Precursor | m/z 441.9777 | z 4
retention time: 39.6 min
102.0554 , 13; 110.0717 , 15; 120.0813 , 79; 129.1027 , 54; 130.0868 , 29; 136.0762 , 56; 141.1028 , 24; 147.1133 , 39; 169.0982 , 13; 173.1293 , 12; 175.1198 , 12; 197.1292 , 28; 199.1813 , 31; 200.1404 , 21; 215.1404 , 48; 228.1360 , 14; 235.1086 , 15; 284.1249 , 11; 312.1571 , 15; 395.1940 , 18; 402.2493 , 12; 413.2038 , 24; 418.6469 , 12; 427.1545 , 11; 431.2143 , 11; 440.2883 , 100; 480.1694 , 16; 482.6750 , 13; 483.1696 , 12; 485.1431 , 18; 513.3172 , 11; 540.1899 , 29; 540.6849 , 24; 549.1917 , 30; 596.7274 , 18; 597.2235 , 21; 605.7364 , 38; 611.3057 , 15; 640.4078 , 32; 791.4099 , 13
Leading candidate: ESITIPADFDYTHKK [very likely]
Formula: C80H121N19O26
Mass error: +4.9 ppm
Intensity explained: 38%
Cleavages seen: 5 of 14
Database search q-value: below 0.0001
Source protein: Elongation factor G, mitochondrial (MEF1, P25039)
Protein's organism: Saccharomyces cerevisiae
Precursor neutral mass: 1763.882 Da
Identified fragments: 102.06 a1 | 110.07 imm H | 120.08 imm F | 129.10 y1-H2O | 130.09 y1-NH3 | 136.08 imm Y | 147.11 y1 | 284.12 internal PAD | 312.16 b3-H2O | 413.20 b4-H2O | 431.21 b4 | 513.32 y4 | 611.31 y10²⁺ | 791.41 y6

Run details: The sample material stems from Saccharomyces cerevisiae. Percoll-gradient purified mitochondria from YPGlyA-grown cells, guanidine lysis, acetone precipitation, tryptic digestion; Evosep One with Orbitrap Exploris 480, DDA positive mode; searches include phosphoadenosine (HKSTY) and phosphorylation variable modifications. Sample conditions: material: mitochondria; genotype: wild type; method: Orbitrap Exploris 480, DDA positive mode. Proteolytic enzyme: trypsin. Fragmentation was done with HCD.